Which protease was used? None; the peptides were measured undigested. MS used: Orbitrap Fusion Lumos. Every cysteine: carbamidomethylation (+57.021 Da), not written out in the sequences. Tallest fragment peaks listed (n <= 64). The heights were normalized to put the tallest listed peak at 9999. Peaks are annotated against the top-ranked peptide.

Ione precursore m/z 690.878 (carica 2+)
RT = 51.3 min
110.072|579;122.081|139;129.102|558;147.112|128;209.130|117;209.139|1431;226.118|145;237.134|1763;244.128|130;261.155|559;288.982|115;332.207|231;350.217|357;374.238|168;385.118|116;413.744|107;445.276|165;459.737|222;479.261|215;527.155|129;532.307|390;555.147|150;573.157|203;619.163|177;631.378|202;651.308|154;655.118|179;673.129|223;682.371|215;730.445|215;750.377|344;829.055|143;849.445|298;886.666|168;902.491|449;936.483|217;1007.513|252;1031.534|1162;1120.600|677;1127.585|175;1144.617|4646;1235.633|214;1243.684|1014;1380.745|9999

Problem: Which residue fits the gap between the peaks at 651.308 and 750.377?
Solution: The match is valine (V): gap 99.069, residue mass 99.068.

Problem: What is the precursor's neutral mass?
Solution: A neutral mass of 1379.741 Da follows from (m/z − 1.00728) × 2.

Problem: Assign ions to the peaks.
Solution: 147.112 y1 +K; 261.155 y2 +N; 374.238 y3 +L; 445.276 y4 +A; 532.307 y5 +S; 631.378 y6 +V; 730.445 y7 +V; 902.491 y9 +GD; 1031.534 y10 +E; 1144.617 y11 +I; 1243.684 y12 +V; 237.134 b2 +HV; 350.217 b3 +I; 479.261 b4 +E; 651.308 b6 +GD; 750.377 b7 +V; 849.445 b8 +V; 936.483 b9 +S; 1007.513 b10 +A; 1120.600 b11 +L; 129.102 y1-H2O; 244.128 y2-NH3; 1127.585 y11-NH3; 332.207 b3-H2O; 459.737 b9-H2O++; 209.139 a2; 1380.745 precursor; 110.072 imm(H)

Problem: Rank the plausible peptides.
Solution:
- HVIEGDVVSALNK (prob. 0.99)

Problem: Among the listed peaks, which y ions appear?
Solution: y1, y2, y3, y4, y5, y6, y7, y9, y10, y11 and y12.

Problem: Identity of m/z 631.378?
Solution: At m/z 631.378 the ion is y6, which denotes the last 6 residues (VSALNK), charge 1+.